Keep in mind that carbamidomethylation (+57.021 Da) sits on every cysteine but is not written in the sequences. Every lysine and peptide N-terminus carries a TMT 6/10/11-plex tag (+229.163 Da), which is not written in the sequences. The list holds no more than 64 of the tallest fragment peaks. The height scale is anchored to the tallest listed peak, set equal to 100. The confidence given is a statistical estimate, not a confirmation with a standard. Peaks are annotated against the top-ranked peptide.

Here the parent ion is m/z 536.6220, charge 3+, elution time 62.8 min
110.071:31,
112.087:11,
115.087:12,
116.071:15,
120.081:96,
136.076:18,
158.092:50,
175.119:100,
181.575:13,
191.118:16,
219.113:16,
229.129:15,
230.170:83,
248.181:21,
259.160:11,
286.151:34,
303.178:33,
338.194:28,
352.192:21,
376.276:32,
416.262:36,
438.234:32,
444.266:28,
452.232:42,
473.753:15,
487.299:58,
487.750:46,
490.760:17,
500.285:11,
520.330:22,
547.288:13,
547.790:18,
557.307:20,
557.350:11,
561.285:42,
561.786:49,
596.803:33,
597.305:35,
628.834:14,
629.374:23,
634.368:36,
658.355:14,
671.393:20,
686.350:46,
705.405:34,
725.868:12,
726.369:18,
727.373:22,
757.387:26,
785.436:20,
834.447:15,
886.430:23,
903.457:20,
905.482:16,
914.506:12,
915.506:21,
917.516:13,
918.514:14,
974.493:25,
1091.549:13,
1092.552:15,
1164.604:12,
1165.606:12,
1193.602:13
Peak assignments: {"175.119": "y1", "303.178": "y3", "416.262": "y4", "487.299": "y5", "634.368": "y6", "705.405": "y7", "834.447": "y8", "905.482": "y9", "1091.549": "y11", "259.160": "b2++", "352.192": "b4++", "903.457": "b6", "452.232": "b6++", "974.493": "b7", "487.750": "b7++", "561.285": "b8++", "596.803": "b9++", "158.092": "y1-NH3", "229.129": "y2-NH3", "286.151": "y3-NH3", "500.285": "b2-NH3", "557.307": "b3-NH3", "686.350": "b4-NH3", "757.387": "b5-NH3", "886.430": "b6-NH3", "191.118": "int AF-CO", "219.113": "int AF", "112.087": "imm(R-NH3)", "120.081": "imm(F)", "230.170": "intact tag", "561.786": "b8++ iso1", "597.305": "b9++ iso1", "1092.552": "y11 iso1"}
Possible peptides:
1. MRGEAEAFAIGAR - very high, 99%
Modified residues: only the fixed ones
Calculated monoisotopic mass: 1606.8453 Da
Error: -0.7 ppm
Bonds covered: 9 of 12
Protein match: Flotillin-1 (Flot1, O08917)
Location: 318-330
Neutral mass: 1606.844 Da
Residues whose order the peaks leave open: M1-R2, G3-E4, G11-A12

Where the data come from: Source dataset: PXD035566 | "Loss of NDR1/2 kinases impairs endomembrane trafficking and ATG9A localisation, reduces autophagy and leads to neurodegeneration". The sample is from Mus musculus. Recorded for this sample: strain: C57BL/6J background; material: hippocampus; time: postnatal day 20; extract: total proteome (phospho-enrichment flow-through), high-pH reversed-phase fraction; tmt mix: 5 control and 5 Ndr1/2 double knockout hippocampi; fraction: high-pH fraction 4. The proteins were cleaved with trypsin. MS2 spectra: HCD, acquired on Orbitrap Eclipse.